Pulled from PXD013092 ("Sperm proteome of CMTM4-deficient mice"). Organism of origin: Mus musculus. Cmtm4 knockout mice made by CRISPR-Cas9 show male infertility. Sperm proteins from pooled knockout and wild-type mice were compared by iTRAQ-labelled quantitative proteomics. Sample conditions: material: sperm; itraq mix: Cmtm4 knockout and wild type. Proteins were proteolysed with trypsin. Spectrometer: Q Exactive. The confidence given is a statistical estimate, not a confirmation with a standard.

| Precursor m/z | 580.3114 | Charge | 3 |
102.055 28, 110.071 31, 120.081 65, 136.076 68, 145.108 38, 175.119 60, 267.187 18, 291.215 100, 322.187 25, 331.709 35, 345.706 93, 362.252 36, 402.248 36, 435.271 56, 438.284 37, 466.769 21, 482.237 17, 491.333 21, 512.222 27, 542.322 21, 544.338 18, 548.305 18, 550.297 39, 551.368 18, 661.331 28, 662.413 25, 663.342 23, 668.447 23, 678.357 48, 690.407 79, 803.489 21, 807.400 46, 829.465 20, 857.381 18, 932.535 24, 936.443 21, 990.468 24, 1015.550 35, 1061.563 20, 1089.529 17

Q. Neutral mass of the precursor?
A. 1737.912 Da [(m/z − 1.00728) × 3].

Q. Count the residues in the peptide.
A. Number of residues: 12.

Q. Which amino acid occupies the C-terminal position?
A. Arginine, i.e. R.

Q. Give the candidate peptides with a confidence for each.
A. (+144.10)-RLFELEEQDLFR (99%)

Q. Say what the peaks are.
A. 175.12: y(1), 322.19: y(2), 435.27: y(3), 550.30: y(4), 678.36: y(5), 807.40: y(6), 936.44: y(7), 690.41: b(4), 345.71: b(4)^2, 803.49: b(5), 402.25: b(5)^2, 932.54: b(6), 466.77: b(6)^2, 661.33: y(5)-NH3, 544.34: b(3)-NH3, 662.41: a(4), 102.06: immonium E, 120.08: immonium F, 145.11: tag ion

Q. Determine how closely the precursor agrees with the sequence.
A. Calculation gives m/z 580.3130, hence an error of -2.8 ppm.

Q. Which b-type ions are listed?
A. b4, b5 and b6.

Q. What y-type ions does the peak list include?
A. y1, y2, y3, y4, y5, y6 and y7.

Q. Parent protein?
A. EH domain-containing protein 2 (Ehd2, Q8BH64), residues 269 to 280.